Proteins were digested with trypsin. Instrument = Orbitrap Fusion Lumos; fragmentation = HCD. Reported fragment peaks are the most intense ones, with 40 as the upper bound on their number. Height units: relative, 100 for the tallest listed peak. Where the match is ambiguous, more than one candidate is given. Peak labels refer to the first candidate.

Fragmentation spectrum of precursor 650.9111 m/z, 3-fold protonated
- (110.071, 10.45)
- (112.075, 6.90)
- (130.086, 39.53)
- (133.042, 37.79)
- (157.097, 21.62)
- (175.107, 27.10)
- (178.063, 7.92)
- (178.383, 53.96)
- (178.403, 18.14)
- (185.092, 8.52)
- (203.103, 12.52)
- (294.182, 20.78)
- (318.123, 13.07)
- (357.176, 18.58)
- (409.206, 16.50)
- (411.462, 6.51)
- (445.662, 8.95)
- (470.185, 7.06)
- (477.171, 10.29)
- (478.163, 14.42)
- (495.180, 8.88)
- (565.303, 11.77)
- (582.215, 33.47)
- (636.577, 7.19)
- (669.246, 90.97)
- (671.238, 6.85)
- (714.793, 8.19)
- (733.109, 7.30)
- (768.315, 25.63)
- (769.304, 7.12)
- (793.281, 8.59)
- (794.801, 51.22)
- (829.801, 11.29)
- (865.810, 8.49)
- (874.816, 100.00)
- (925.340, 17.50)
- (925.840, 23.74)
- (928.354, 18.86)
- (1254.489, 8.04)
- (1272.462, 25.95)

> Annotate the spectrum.
  495.180 y3+ +C(cam)C(cam)R
  582.215 y4+ +S
  669.246 y5+ +S
  768.315 y6+ +V
  928.354 y7+ +C(cam)
  1272.462 y10+ +PSC(cam)
  794.801 y12++ +C(cam)R
  874.816 y13++ +C(cam)
  925.340 y14++ +T
  203.103 b2+ +TT
  318.123 y2-NH3+
  477.171 y3-H2O+
  865.810 y13-H2O++
  185.092 b2-H2O+
  175.107 a2+
  133.042 imm C(cam)
  925.840 y14++ isotope

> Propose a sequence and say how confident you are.
TTC(cam)C(cam)RPSC(cam)C(cam)VSSC(cam)C(cam)R
Reliability: 99%

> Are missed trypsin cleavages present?
There are none.

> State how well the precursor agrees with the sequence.
Since the calculated m/z is 650.9104, the error works out to +1.1 ppm.

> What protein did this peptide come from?
Keratin-associated protein 4-2 (KRTAP4-2, Q9BYR5), residues 33 to 47 (other genes whose proteins hold it: 4).

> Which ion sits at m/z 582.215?
It is y4+ at m/z 582.215: the last 4 residues (SCCR), charge 1+.